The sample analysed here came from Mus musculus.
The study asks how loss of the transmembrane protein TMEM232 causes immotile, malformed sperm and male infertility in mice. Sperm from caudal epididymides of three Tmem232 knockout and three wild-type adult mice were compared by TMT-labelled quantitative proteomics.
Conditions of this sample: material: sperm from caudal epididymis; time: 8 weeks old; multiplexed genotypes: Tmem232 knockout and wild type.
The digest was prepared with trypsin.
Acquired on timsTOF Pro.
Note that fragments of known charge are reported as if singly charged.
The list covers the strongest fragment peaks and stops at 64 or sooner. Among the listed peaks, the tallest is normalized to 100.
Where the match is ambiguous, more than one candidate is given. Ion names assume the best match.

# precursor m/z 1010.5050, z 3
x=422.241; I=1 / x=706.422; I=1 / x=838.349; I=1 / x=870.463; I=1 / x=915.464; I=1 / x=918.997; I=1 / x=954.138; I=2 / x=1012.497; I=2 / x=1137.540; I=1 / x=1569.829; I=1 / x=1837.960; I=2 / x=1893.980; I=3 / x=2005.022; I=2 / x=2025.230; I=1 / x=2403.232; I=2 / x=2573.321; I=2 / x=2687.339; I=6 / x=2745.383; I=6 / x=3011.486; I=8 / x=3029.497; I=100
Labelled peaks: y6 (706.422) | y7++ (422.241) | y15 (1569.829) | y17++ (870.463) | y18++ (918.997) | y19 (1893.980) | y27 (2687.339) | y28+++ (915.464) | b9 (838.349) | y20-NH3 (2005.022) | parent (3029.497)
Possible peptides: {"GLDGP[Oxidation]P[Oxidation]GPDGLQGPP[Oxidation]GPP[Oxidation]GTTSVAHGFLITR": "doubtful, 15%", "GLDGPP[Oxidation]GP[Oxidation]DGLQGPP[Oxidation]GPP[Oxidation]GTTSVAHGFLITR": "doubtful, 15%"}
These differ only in where the modification sits.
Precursor neutral mass: 3028.493 Da